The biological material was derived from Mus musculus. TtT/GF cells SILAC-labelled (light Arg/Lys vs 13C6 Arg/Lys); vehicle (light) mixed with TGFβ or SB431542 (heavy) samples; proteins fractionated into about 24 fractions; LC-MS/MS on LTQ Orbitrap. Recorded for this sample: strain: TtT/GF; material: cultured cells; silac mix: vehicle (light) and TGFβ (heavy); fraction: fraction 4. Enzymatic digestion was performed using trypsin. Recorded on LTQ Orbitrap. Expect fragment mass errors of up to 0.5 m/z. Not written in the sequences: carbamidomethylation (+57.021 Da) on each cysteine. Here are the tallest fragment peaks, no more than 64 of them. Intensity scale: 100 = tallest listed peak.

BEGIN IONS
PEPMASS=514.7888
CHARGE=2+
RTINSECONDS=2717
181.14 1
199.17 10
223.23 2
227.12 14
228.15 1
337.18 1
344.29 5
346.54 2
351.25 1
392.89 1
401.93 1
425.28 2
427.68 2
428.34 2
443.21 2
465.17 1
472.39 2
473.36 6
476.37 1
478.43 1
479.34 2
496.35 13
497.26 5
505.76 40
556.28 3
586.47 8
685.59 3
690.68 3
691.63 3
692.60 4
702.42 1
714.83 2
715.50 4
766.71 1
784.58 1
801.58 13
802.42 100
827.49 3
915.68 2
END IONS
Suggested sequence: LISEIEYR(+6)
Probability correct: 99%
Not ruled out: n/a
PTMs: a heavy SILAC label on R8; Molecular formula: C40[13C]6H75N11O15; Calculated monoisotopic mass: 1027.5645 Da; Intensity explained: 72%; Cleavages seen: 5 of 7; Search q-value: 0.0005; Precursor neutral mass: 1027.563 Da
Peak assignments: [(199.17, "a2"), (227.12, "b2"), (344.29, "y2"), (443.21, "b4"), (473.36, "y3"), (505.76, "precursor-H2O(2+)"), (556.28, "b5"), (586.47, "y4"), (685.59, "b6"), (715.50, "y5"), (802.42, "y6")]